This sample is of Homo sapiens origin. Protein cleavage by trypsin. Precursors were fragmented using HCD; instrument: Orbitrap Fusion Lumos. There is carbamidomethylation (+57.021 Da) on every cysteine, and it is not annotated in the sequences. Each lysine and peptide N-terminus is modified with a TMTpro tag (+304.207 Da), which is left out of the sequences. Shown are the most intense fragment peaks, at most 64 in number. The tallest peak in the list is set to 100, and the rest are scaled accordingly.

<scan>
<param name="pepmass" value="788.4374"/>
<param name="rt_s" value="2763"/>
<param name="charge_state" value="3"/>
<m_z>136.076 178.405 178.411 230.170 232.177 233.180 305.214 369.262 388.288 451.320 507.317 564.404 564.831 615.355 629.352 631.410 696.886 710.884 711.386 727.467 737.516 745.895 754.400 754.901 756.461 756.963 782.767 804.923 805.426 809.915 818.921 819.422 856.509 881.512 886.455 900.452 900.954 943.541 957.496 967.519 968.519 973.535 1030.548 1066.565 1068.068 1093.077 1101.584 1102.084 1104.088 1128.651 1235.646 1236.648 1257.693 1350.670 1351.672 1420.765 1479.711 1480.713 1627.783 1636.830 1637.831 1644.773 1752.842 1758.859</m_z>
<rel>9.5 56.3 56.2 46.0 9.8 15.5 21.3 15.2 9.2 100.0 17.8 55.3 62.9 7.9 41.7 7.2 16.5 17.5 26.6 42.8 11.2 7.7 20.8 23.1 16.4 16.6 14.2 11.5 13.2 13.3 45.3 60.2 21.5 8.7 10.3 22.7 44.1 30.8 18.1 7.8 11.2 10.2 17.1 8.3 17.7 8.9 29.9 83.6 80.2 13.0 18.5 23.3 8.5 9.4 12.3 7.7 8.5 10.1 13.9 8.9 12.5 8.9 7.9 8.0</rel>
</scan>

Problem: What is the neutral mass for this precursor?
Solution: (m/z − 1.00728) × 3 = 2362.290 Da.

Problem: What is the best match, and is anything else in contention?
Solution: {"KFEDEYSEYLK": "99%"}

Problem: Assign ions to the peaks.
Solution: 136.076 (imm(Y)) | 305.214 (tag ion) | 369.262 (b1++) | 451.320 (y1+) | 507.317 (b3++) | 564.404 (y2+) | 564.831 (b4++) | 629.352 (b5++) | 710.884 (b6++) | 711.386 (b6++ isotope) | 727.467 (y3+) | 737.516 (b1+) | 754.400 (b7++) | 754.901 (b7++ isotope) | 782.767 (prec-NH3+++) | 809.915 (b8-H2O++) | 818.921 (b8++) | 819.422 (b8++ isotope) | 856.509 (y4+) | 900.452 (b9++) | 900.954 (b9++ isotope) | 943.541 (y5+) | 1128.651 (b4+) | 1235.646 (y7+) | 1236.648 (y7+ isotope) | 1257.693 (b5+) | 1350.670 (y8+) | 1351.672 (y8+ isotope) | 1420.765 (b6+) | 1479.711 (y9+) | 1480.713 (y9+ isotope) | 1636.830 (b8+) | 1637.831 (b8+ isotope)